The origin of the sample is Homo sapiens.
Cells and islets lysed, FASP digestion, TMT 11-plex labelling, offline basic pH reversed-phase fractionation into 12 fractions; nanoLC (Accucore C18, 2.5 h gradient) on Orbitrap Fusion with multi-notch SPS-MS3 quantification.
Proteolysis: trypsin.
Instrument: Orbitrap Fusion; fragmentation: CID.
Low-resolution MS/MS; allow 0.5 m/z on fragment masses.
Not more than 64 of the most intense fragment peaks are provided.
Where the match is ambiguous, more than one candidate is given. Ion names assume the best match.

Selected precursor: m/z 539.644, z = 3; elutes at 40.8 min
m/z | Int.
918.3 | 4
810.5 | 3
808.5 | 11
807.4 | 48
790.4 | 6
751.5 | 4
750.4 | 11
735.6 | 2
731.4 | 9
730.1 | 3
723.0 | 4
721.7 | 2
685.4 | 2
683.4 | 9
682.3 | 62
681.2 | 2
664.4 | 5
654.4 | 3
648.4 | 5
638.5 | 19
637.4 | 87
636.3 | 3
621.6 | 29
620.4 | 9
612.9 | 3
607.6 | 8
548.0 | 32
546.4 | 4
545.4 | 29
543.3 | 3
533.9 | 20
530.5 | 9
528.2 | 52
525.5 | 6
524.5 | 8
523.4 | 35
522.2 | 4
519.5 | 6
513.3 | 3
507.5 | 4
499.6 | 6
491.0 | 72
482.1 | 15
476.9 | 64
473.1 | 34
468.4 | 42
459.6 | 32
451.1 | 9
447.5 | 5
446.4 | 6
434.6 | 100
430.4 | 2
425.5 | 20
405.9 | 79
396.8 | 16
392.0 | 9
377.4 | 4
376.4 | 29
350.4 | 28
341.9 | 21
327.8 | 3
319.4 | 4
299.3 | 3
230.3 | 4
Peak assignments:
y1: 376.4
y2: 523.4
y3: 637.4
y4: 750.4
y5: 807.4
y6^2: 468.4
b2: 430.4
b3: 545.4
b4: 682.3
b4^2: 341.9
b5: 810.5
b5^2: 405.9
b7^2: 491.0
b8^2: 548.0
b9^2: 621.6
y3-NH3: 620.4
b4-H2O: 664.4
b5-H2O^2 or y8^3: 396.8
b6^2 or y9^3: 434.6
prec-H2O^3: 533.9
y1 isotope: 377.4
y2 isotope: 524.5
b3 isotope: 546.4
y3 isotope: 638.5
b4 isotope: 683.4
y4 isotope: 751.5
y5 isotope: 808.5
Putative peptide: [TMT6plex]-SLDHQGINFK[TMT6plex]
Match confidence: high, 99%
Could also be: none
Elemental formula: C67[13C]8H119N17[15N]2O20 | Bond coverage: 8 of 9 | Source protein: Paired amphipathic helix protein Sin3a (SIN3A, Q96ST3) | Observed mass: 1615.910 Da